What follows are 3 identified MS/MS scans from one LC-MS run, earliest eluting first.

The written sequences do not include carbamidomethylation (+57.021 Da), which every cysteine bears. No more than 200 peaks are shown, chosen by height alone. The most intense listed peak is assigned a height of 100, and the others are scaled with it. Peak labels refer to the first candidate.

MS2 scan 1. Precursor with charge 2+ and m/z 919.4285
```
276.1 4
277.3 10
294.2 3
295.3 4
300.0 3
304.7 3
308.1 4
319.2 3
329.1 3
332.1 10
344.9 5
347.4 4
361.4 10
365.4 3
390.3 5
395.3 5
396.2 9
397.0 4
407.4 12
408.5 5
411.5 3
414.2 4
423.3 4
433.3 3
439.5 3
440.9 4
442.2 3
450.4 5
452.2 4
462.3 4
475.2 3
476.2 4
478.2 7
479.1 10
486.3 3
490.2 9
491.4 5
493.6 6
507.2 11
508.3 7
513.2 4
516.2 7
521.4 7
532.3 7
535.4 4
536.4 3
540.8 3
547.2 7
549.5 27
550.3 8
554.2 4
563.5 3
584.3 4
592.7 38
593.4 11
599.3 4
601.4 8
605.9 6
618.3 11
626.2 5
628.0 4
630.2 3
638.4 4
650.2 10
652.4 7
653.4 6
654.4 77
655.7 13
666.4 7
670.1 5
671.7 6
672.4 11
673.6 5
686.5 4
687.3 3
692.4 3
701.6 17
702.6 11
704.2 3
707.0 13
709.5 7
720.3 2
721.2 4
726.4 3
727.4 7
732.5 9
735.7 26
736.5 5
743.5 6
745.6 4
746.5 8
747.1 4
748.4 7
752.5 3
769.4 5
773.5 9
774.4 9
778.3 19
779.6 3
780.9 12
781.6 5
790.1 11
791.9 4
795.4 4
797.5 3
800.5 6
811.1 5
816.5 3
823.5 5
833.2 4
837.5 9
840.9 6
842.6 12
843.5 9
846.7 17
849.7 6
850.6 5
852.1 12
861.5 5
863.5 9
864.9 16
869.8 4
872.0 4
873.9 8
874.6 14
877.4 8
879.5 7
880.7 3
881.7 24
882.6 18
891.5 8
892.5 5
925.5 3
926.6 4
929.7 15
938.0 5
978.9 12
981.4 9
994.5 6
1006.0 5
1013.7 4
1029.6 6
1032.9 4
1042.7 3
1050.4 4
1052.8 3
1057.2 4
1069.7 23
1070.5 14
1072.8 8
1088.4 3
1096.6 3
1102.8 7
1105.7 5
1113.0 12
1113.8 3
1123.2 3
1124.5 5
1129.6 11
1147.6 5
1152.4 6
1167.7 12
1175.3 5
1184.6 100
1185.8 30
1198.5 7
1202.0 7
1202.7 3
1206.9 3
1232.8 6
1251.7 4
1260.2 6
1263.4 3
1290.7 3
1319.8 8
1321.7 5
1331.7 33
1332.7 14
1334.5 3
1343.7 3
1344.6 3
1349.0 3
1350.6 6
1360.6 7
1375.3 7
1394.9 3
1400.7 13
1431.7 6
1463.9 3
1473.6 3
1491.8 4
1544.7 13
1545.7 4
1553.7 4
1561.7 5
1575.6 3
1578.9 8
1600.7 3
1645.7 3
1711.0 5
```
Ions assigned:
  347.4 y3 +SLK
  507.2 y4 +C
  654.4 y5 +F
  769.4 y6 +D
  929.7 y7 +C
  1129.6 y9 +SL
  1360.6 y11 +AC
  1431.7 y12 +A
  1544.7 y13 +L
  407.4 b3 +RHL
  549.5 b5 +AA
  709.5 b6 +C
  1069.7 b9 +SLC
  1184.6 b10 +D
  592.7 b10 2+
  1331.7 b11 +F
  1491.8 b12 +C
  746.5 b12 2+
  1578.9 b13 +S
  790.1 b13 2+
  846.7 b14 2+ +L
  277.3 b2-NH3
  532.3 b5-NH3
  692.4 b6-NH3
  778.3 b7-H2O
  891.5 b8-H2O
  1167.7 b10-NH3
  1561.7 b13-NH3
  450.4 a4
  521.4 a5
  550.3 b5 iso1
  1185.8 b10 iso1
  1332.7 b11 iso1
  1545.7 y13 iso1
Rank 1: RHLAACSLCDFCSLK (prob. 99%)
Modified residues: only the fixed ones
Molecular formula: C76H124N24O23S3
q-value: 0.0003

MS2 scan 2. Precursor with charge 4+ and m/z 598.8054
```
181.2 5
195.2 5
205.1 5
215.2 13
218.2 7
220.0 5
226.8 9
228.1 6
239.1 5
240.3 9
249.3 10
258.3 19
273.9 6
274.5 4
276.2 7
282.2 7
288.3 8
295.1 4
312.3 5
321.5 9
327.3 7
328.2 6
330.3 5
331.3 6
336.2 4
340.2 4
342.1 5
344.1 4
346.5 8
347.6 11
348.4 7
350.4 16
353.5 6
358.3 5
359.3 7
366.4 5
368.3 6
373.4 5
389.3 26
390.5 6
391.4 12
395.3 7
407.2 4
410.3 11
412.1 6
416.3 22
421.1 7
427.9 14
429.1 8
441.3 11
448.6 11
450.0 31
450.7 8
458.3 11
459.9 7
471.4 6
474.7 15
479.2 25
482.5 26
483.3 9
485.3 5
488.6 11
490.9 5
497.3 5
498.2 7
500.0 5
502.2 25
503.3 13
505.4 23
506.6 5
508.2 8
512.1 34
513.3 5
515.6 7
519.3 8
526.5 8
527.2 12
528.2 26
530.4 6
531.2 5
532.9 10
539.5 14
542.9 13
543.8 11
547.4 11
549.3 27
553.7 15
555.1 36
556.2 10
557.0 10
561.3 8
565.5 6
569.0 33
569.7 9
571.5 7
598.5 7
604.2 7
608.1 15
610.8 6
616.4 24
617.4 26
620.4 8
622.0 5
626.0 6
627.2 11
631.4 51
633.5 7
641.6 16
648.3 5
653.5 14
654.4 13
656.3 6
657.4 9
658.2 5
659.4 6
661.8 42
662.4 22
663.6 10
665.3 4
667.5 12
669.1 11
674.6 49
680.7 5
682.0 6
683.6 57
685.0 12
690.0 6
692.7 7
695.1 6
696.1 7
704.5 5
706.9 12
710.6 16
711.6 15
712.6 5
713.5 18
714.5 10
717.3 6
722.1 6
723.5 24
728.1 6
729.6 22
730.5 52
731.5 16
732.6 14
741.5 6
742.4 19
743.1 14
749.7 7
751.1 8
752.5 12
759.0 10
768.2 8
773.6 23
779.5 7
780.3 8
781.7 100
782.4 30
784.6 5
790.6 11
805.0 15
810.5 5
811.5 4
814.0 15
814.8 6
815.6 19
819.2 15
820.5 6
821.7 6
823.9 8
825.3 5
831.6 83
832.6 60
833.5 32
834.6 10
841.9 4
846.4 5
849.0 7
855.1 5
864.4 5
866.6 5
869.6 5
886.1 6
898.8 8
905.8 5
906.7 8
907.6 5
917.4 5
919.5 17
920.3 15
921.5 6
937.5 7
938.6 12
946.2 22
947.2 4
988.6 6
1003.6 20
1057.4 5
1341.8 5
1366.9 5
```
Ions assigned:
  276.2 y2 +EK
  389.3 y3 +L
  502.2 y4 +L
  616.4 y5 +N
  730.5 y6 +N
  831.6 y7 +T
  569.0 b9 2+
  683.6 b12 2+ +AGT
  781.7 b14 2+ +PV
  555.1 b15 3+ +T
  946.2 b17 2+ +NN
  631.4 b17 3+
  258.3 y2-H2O
  674.6 b12-H2O 2+
  731.5 y6 iso1
Rank 1: LCQHFEALHAGTPVTNNLLEK (prob. 99%)
Modified residues: only the fixed ones
Molecular formula: C105H166N30O32S
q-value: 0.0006

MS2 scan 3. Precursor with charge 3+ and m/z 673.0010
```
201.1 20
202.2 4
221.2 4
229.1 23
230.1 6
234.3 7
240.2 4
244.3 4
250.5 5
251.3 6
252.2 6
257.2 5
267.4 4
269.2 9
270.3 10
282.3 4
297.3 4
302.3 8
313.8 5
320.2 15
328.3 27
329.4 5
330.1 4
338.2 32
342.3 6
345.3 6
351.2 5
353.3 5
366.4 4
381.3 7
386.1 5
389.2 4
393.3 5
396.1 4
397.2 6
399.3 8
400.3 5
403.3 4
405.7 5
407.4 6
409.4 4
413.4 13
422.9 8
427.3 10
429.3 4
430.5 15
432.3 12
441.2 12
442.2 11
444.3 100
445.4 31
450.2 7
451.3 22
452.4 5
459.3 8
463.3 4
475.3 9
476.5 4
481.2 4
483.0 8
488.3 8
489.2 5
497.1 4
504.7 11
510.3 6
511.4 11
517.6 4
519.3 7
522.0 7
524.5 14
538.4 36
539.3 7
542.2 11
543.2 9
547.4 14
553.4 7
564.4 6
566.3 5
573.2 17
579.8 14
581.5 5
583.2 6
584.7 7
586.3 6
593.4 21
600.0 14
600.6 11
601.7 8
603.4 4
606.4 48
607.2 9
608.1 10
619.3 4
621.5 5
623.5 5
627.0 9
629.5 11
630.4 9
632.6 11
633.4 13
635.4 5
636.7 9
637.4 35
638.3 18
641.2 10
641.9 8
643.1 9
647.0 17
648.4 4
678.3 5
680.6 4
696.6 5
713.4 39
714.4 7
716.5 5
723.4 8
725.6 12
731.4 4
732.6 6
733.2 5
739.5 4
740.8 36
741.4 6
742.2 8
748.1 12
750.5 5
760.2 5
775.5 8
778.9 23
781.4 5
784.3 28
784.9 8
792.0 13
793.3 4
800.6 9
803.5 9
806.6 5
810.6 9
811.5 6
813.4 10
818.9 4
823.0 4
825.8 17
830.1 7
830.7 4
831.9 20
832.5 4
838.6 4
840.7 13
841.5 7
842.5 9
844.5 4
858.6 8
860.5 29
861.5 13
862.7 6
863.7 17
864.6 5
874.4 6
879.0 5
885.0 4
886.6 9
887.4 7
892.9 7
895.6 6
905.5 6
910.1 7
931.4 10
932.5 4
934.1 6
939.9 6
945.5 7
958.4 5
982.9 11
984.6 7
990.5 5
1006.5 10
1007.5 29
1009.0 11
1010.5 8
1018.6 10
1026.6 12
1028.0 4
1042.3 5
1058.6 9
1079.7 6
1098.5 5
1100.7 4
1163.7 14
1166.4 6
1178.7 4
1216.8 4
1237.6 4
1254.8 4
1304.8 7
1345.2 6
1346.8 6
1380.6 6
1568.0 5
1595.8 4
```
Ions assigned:
  234.3 y2 +SK
  432.3 y4 +PT
  519.3 y5 +S
  713.4 y7 +GH
  860.5 y8 +F
  1007.5 y9 +F
  740.8 y13 2+
  840.7 y15 2+ +LS
  606.4 y16 3+ +H
  201.1 b2 +SL
  338.2 b3 +H
  451.3 b4 +L
  538.4 b5 +S
  635.4 b6 +P
  1010.5 b9 +NNF
  320.2 b3-H2O
  784.3 y14 2+ or b14-H2O 2+
  452.4 b4 iso1
  539.3 b5 iso1
  714.4 y7 iso1
  861.5 y8 iso1
Rank 1: SLHLSPNNFFFGHSPTSK (prob. 99%)
Modified residues: none
Molecular formula: C93H133N25O26
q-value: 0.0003

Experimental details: The sample was obtained from Sus scrofa domesticus. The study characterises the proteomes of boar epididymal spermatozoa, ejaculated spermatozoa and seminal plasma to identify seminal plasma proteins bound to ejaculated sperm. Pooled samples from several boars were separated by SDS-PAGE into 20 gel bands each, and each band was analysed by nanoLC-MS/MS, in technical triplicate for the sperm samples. SDS protein extraction, SDS-PAGE (4-20%) cut into 20 bands, in-gel digestion, C18 zip-tip cleanup; nanoLC (PepMap C18 50 cm, 90 min gradient) on LTQ Orbitrap Velos, positive DDA top-20 CID. Sample details: strain: Pietrain; material: epididymal spermatozoa; health: mature fertile; fraction: gel band 17; extract: SDS extraction, SDS-PAGE in-gel tryptic digest. Digest: trypsin. Instrument: LTQ Orbitrap Velos; fragmentation: CID. MS2 resolution: low (0.5 m/z tolerance).